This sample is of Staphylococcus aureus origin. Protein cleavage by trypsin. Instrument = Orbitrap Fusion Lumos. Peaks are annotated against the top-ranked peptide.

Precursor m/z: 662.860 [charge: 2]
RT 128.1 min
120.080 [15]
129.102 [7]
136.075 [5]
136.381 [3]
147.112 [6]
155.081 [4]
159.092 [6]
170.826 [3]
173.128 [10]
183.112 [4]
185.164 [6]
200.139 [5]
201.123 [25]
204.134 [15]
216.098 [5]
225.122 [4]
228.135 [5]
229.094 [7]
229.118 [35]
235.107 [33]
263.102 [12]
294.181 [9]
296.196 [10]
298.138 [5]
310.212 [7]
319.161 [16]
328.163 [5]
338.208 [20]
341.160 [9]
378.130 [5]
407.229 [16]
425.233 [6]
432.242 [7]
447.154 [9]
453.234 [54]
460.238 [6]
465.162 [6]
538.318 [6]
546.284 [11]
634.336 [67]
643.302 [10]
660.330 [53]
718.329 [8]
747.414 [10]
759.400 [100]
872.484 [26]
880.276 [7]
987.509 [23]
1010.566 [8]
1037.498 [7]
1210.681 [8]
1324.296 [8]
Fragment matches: y7+ (759.400) | b4+ (453.234) | y6+ (660.330) | LD internal (229.118) | y8+ (872.484) | LD-CO internal (201.123) | y9+ (987.509) | b3+ (338.208) | y3+ (319.161) | y2+ (204.134) | y5+ (546.284) | y6-NH3+ (643.302) | y1-H2O+ (129.102) | a3+ (310.212) | y4+ (432.242) | NN internal (229.094) | y1+ (147.112) | NL internal (228.135) | VNN internal (328.163) | NL-CO internal (200.139) | b2+ (225.122)
First choice: (-17.03)-QLLDIVNNLDGK (99%)
Theoretical neutral mass: 1323.7034 Da
Bond coverage: 10 of 11
Protein: CTP synthase (pyrG, P65923)
Position in protein: 280-291
Taxon: Staphylococcus aureus
Residues whose order the peaks leave open: Q1-L2
Probable co-eluting peptide: DFDSLIPGWFK, 2+, precursor 662.83. Ions: b2+ (263.102) | y2+ (294.181) | b3+ (378.130) | b4+ (465.162) | y5+ (634.336) | y6+ (747.414)